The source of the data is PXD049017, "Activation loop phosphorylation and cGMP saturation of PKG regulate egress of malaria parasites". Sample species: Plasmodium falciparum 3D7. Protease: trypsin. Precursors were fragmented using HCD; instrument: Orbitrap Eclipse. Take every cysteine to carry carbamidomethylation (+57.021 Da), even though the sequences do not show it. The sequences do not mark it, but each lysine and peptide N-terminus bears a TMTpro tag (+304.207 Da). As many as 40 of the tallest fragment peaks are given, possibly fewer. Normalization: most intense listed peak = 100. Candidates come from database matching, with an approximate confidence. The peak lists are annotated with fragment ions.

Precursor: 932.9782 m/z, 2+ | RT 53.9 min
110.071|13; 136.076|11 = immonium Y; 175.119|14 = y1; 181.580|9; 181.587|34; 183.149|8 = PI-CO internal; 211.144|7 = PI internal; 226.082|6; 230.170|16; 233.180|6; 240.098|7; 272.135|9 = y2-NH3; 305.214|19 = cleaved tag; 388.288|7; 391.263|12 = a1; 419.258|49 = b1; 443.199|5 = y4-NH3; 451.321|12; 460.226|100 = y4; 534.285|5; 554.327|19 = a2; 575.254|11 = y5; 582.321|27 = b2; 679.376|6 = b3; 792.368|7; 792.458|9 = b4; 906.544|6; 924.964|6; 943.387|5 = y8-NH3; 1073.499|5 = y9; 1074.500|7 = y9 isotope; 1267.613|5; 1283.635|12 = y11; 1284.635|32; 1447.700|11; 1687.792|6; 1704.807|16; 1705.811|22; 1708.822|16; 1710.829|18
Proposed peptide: NYPIIQQEDGNNR
Estimated probability: 0.99
Close rivals: nothing close
PTMs: only the fixed ones | Elemental formula: C73[13C]7H126N22[15N]2O27 | Error: +1.0 ppm | Cleavages seen: 7 of 12 | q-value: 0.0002 | Organism: Plasmodium falciparum